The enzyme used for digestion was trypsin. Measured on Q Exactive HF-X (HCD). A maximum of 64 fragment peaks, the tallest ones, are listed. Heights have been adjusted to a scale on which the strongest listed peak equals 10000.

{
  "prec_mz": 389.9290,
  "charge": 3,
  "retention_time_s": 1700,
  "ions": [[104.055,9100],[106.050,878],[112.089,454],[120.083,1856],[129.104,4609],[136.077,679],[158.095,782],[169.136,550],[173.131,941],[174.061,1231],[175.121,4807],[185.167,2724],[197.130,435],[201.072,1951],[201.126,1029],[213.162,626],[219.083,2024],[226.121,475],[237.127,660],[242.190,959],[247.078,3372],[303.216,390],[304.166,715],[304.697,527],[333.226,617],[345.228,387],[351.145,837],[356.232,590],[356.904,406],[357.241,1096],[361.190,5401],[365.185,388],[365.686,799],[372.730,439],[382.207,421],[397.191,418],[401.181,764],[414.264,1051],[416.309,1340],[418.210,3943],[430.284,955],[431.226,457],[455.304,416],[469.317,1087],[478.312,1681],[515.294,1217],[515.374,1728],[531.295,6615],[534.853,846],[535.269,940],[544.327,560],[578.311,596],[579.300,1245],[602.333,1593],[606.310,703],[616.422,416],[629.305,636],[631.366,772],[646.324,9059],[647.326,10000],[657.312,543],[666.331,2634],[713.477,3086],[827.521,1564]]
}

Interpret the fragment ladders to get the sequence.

For the precursor at m/z 389.9290 in charge state 3+, the neutral mass is 1166.765 Da.

With water plus a proton (19.018) as the starting point, the y ladder from the C-terminus reads:
y1 175.121: +156.103 = R
y2 303.216: +128.095 = K
y4 515.374: +212.158 = possibly L/I + V
y5 616.422: +101.048 = T
y6 713.477: +97.055 = P
y7 827.521: +114.044 = N
From the last y ion to the whole peptide (MH+): 340.25 = a stretch that the mass alone does not identify

b series, reading in from the N-terminus, initial value a proton (1.007):
b2 213.162: +212.155 = possibly L/I + V
b4 455.304: +242.142 = possibly E + L/I, or K + N

b 213.162 plus y 827.521 differs from the neutral mass plus two protons by 128.10 = K

Reading, N- to C-terminus: [gap 212.155]KNPT[gap 212.158]KR (unresolved stretches are given as masses).

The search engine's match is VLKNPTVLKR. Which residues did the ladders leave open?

VL weighs 212.152, for the gap of 212.155.
VL weighs 212.152, for the gap of 212.158.
The peptide's calculated mass is 1166.750 Da.

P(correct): 0.99
Fragment assignments: y1 175.121; y6 713.477; a2 185.167; y4 515.374; y8++ 478.312; y7 827.521; y6++ 357.241; y7++ 414.264; y9++ 534.853; y1-NH3 158.095; b2 213.162; immonium R-NH3 112.089; b4 455.304; y5 616.422; y9+++ 356.904; y2 303.216